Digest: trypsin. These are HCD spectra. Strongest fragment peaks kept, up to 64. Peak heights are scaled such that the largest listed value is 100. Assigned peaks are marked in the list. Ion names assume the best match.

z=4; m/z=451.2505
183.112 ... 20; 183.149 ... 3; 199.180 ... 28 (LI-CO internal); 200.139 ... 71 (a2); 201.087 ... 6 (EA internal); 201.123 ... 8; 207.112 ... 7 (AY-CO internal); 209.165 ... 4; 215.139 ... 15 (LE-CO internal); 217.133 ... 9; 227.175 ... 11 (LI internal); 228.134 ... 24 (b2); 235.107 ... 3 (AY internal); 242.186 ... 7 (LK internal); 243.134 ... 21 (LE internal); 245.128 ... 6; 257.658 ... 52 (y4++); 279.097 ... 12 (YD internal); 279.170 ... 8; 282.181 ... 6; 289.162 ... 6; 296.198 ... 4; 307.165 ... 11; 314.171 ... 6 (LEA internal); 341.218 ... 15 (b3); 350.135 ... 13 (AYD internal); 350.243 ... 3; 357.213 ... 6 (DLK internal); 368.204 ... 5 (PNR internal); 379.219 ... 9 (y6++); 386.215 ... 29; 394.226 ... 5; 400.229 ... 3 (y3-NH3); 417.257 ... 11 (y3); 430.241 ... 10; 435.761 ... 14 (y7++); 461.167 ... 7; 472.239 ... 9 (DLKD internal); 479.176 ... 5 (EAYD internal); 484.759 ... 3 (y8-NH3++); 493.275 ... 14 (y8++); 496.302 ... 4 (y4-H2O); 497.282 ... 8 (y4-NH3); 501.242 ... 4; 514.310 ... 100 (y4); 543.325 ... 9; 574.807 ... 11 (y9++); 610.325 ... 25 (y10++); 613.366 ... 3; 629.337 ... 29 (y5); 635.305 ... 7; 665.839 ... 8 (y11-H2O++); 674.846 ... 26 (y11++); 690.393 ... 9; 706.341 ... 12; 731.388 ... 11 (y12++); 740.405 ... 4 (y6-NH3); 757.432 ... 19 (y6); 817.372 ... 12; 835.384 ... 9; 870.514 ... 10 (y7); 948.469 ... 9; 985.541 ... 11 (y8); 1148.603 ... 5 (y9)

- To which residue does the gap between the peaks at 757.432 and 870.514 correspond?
  A residue mass of 113.084, that of leucine or isoleucine (L/I), matches the observed gap of 113.082.

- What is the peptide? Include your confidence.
  NLILEAYDLKDPNRK (0.99)

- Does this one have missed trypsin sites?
  The missed-cleavage count is 2, with no cut after K10 and R14.